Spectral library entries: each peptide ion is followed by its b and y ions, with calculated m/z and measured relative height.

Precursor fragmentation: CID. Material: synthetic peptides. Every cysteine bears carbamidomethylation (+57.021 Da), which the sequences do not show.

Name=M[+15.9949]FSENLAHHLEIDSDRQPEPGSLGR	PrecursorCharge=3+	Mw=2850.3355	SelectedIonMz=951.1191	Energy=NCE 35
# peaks
548.80/40 <y10++>
586.33/53 <y6>
649.83/100 <y12++>
707.34/13 <y13++>
738.31/7 <b6>
763.88/33 <y14++>
812.43/20 <y8>
828.40/20 <y15++>
878.39/13 <b15++>
884.94/40 <y16++>
940.48/13 <y9>
1020.47/13 <b17++>
1022.00/93 <y18++>
1057.52/67 <y19++>
1083.47/7 <b9>
1096.59/7 <y10>
1114.06/20 <y20++>
1133.51/40 <b19++>
1171.09/20 <y21++>
1235.61/20 <y22++>
1279.12/7 <y23++>
1298.64/7 <y12>
1325.59/7 <b11>
1553.71/13 <b13>

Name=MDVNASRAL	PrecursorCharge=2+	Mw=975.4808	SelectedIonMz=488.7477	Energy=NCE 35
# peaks
203.14/12 <y2>
247.07/59 <b2>
346.14/41 <b3>
359.24/20 <y3>
365.71/25 <y7++>
387.68/23 <b7++>
423.23/60 <y8++>
446.27/92 <y4>
460.19/30 <b4>
517.31/55 <y5>
531.22/33 <b5>
618.26/9 <b6>
631.35/100 <y6>
730.42/60 <y7>
774.36/27 <b7>
845.45/43 <y8>

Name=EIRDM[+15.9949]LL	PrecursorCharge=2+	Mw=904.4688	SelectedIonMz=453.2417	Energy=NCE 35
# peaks
132.10/25 <y1>
245.19/25 <y2>
331.15/17 <b5++>
387.69/100 <b6++>
388.72/17 <y6++>
392.22/8 <y3>
399.24/25 <b3>
661.30/25 <b5>
663.35/25 <y5>
774.38/67 <b6>

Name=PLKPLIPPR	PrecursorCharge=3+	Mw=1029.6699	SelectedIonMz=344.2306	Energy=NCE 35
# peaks
175.12/6 <y1>
185.12/22 <y3++>
211.14/4 <b2>
241.66/5 <y4++>
272.17/9 <y2>
275.19/4 <b5++>
298.20/1 <y5++>
331.73/78 <b6++>
339.24/4 <b3>
369.22/100 <y3>
380.26/3 <b7++>
410.77/4 <y7++>
467.32/4 <y8++>
482.31/4 <y4>
549.38/3 <b5>
662.46/6 <b6>

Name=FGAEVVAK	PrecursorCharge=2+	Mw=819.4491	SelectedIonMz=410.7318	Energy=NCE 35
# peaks
147.11/7 <y1>
205.10/55 <b2>
218.15/15 <y2>
276.13/16 <b3>
308.69/3 <y6++>
317.22/15 <y3>
337.20/11 <y7++>
405.18/39 <b4>
416.29/10 <y4>
504.25/7 <b5>
545.33/36 <y5>
603.31/8 <b6>
616.37/100 <y6>
673.39/92 <y7>
674.35/35 <b7>

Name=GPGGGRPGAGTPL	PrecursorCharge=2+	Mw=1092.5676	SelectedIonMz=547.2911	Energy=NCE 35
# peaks
229.15/52 <y2>
269.12/2 <b4>
330.20/2 <y3>
384.72/1 <y8++>
433.22/8 <b11++>
482.25/25 <b6>
518.78/3 <y12++>
612.34/16 <y7>
636.32/2 <b8>
707.36/6 <b9>
764.38/3 <b10>
768.44/2 <y8>
825.46/3 <y9>
865.43/100 <b11>
882.48/2 <y10>
939.50/7 <y11>

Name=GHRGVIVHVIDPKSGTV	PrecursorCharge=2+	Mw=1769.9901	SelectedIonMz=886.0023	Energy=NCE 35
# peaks
428.75/1 <b8++>
491.28/2 <y5>
507.28/1 <b5>
588.34/61 <y6>
592.34/3 <b11++>
620.36/3 <b6>
640.86/1 <b12++>
703.36/2 <y7>
704.91/3 <b13++>
710.91/3 <y14++>
719.43/6 <b7>
776.94/2 <b15++>
788.96/3 <y15++>
816.45/2 <y8>
827.46/3 <b16++>
856.49/4 <b8>
857.49/2 <y16++>
915.51/2 <y9>
955.56/6 <b9>
1052.57/4 <y10>
1068.64/11 <b10>
1151.64/2 <y11>
1183.67/100 <b11>

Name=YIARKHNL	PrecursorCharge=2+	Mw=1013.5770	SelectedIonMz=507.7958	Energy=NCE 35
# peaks
246.14/13 <y2>
277.15/10 <b2>
348.19/9 <b3>
369.72/12 <y6++>
383.20/43 <y3>
385.23/11 <b6++>
426.26/12 <y7++>
442.25/60 <b7++>
632.39/100 <b5>
667.40/8 <y5>
738.44/42 <y6>
769.45/43 <b6>